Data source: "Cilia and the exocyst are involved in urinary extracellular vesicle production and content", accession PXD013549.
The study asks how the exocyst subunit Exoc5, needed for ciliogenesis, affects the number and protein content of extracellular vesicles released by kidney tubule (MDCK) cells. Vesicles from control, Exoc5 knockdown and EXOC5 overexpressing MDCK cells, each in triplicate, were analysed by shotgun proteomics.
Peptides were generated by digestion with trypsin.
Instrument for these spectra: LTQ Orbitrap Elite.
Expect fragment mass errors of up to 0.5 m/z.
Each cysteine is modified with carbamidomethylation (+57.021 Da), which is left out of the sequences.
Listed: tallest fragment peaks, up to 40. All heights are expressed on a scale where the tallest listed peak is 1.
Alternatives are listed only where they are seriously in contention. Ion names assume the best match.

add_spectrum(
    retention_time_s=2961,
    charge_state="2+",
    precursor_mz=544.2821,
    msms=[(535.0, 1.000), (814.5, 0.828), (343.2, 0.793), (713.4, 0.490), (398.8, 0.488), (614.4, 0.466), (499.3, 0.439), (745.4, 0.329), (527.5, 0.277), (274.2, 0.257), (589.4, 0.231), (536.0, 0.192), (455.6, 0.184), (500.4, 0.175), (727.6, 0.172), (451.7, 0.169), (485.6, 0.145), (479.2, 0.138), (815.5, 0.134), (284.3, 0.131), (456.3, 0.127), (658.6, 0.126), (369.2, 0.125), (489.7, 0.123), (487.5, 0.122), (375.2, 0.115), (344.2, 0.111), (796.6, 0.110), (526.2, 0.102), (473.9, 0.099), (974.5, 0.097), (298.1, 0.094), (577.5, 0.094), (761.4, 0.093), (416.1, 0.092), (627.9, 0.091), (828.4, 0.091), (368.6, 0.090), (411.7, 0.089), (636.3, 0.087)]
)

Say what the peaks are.
y3 +PAR	343.2
y5 +GV	499.3
y6 +D	614.4
y7 +V	713.4
y8 +T	814.5
y9 +C	974.5
b2 +IC	274.2
b3 +T	375.2
b5 +VD	589.4
b7 +GV	745.4
b4-18	456.3
precursor-18^2+	535.0
y5 M+1	500.4
y8 M+1	815.5

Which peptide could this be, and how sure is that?
ICTVDGVPAR (0.99)

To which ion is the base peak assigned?
The signal at m/z 535.0 is annotated precursor-18^2+: the whole peptide after loss of water.